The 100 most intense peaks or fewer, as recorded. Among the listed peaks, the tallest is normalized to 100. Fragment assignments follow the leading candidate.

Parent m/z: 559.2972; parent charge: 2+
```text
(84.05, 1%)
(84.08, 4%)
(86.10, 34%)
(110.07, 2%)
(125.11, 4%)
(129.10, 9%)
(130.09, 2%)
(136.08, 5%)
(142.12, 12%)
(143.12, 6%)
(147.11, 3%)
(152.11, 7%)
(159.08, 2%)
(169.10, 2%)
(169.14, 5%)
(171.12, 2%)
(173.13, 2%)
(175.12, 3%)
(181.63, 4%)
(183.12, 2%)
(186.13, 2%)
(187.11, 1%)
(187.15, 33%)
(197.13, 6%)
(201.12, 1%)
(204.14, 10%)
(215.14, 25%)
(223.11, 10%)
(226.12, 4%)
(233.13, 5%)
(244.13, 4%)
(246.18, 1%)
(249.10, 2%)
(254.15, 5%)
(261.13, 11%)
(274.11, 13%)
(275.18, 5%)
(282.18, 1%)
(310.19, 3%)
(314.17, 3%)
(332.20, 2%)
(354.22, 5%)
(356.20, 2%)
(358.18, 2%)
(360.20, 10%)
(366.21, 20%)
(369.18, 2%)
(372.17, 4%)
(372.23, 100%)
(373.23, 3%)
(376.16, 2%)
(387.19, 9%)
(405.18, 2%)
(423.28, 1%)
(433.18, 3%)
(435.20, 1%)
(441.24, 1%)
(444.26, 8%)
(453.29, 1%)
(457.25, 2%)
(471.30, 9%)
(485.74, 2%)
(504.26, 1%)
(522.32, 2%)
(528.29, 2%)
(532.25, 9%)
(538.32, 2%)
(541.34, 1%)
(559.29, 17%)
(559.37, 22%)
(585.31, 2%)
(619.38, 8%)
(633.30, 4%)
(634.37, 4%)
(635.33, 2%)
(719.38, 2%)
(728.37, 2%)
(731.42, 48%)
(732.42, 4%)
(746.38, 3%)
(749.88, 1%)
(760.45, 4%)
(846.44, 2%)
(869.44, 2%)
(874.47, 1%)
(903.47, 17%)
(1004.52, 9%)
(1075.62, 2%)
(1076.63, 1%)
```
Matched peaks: 147.11 -> y1 +K, 204.14 -> y2 +G, 275.18 -> y3 +A, 372.23 -> y4 +P, 471.30 -> y5 +V, 634.37 -> y6 +Y, 731.42 -> y7 +P, 366.21 -> y7++, 903.47 -> y9 +GD, 1004.52 -> y10 +T, 215.14 -> b2 +LT, 387.19 -> b4 +GD, 746.38 -> b7 +PYV, 129.10 -> y1-H2O, 130.09 -> y1-NH3, 186.13 -> y2-H2O, 354.22 -> y4-H2O, 197.13 -> b2-H2O, 254.15 -> b3-H2O, 369.18 -> b4-H2O, 728.37 -> b7-H2O, 187.15 -> a2, 159.08 -> int TG, 169.10 -> int PA, 226.12 -> int PAG, 233.13 -> int PY-CO, 261.13 -> int PY, 274.11 -> int TGD, 360.20 -> int PYV, 376.16 -> int DPY, 433.18 -> int GDPY, 585.31 -> int PYVPAG, 84.08 -> Imm-K-NH3, 86.10 -> Imm-L/I, 136.08 -> Imm-Y, 373.23 -> y4 iso1, 732.42 -> y7 iso1
Best hit: LTGDPYVPAGK
Estimated confidence: near certain
Modified residues: none
Elemental formula: C51H80N12O16
Matched intensity: 69%
Backbone bonds with an ion: 9 of 10
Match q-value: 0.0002
Order not shown by the fragments: G3-D4

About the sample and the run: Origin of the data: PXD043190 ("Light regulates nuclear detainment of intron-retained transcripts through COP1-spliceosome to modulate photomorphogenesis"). In terms of species, the sample is from Arabidopsis thaliana. Digestion was done with trypsin. Instrument: Orbitrap Fusion; fragmentation: HCD.